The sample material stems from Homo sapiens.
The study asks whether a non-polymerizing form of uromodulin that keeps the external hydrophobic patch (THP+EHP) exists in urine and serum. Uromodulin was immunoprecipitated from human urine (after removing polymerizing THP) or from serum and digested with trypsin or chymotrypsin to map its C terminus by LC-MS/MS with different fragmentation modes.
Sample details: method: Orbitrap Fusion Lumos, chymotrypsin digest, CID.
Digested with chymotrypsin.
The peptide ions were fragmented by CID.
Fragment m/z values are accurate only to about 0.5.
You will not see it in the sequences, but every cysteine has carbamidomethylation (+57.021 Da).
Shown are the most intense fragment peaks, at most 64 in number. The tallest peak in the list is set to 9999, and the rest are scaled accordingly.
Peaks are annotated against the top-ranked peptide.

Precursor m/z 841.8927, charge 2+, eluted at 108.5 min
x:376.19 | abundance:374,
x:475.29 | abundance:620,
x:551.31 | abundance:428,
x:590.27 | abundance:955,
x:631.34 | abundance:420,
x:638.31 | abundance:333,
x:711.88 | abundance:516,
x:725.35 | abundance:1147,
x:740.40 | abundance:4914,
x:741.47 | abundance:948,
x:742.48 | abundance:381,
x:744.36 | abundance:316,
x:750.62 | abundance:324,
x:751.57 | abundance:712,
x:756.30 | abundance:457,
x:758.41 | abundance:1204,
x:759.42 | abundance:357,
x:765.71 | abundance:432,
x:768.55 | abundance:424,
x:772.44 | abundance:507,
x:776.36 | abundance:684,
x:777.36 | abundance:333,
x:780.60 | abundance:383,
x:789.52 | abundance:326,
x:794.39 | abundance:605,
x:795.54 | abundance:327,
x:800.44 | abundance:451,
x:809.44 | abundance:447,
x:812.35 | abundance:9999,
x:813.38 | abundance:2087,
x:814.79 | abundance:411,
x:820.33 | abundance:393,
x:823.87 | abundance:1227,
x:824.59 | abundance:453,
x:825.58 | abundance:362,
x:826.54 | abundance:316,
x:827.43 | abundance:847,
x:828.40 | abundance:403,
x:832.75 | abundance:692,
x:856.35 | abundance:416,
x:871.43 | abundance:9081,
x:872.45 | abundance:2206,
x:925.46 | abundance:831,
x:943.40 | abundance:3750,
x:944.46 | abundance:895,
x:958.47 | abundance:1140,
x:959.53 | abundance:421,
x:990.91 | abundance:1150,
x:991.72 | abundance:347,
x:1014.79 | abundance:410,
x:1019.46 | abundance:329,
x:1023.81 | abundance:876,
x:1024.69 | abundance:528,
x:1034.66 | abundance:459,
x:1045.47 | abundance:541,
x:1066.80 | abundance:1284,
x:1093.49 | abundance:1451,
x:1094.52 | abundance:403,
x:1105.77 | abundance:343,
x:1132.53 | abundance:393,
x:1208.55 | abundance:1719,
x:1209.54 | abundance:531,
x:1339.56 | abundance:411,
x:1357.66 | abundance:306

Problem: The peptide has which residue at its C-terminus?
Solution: Y (tyrosine).

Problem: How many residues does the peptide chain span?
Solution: 17 residues.

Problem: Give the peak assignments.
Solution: {"551.31": "y(6)", "638.31": "y(7) +S", "725.35": "y(8) +S", "812.35": "y(9) +S", "925.46": "y(10) +I", "1093.49": "y(12) +PA", "1208.55": "y(13) +D", "376.19": "b(3) +MMI", "475.29": "b(4) +V", "590.27": "b(5) +D", "758.41": "b(7) +PA", "871.43": "b(8) +I", "958.47": "b(9) +S", "1045.47": "b(10) +S", "1132.53": "b(11) +S", "1357.66": "b(14) +GPA", "794.39": "y(9)-H2O", "740.40": "b(7)-H2O", "1339.56": "b(14)-H2O", "741.47": "b(7)-H2O M+1", "759.42": "b(7) M+1", "795.54": "y(9)-H2O M+1", "813.38": "y(9) M+1", "872.45": "b(8) M+1", "959.53": "b(9) M+1", "1094.52": "y(12) M+1", "1209.54": "y(13) M+1"}

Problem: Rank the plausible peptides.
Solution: MMIVDPAISSSGPAGSY (0.99)

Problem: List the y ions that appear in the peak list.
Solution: y6, y7, y8, y9, y10, y12 and y13.

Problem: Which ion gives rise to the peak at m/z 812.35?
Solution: The peak at m/z 812.35 comes from y(9), that is, the last 9 residues (SSSGPAGSY), charge 1+.

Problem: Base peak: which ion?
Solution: The ion y(9) gives the peak at m/z 812.35; it corresponds to the last 9 residues (SSSGPAGSY), charge 1+.

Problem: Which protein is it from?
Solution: Lysosomal alpha-glucosidase (GAA, P10253), residues 439 to 455.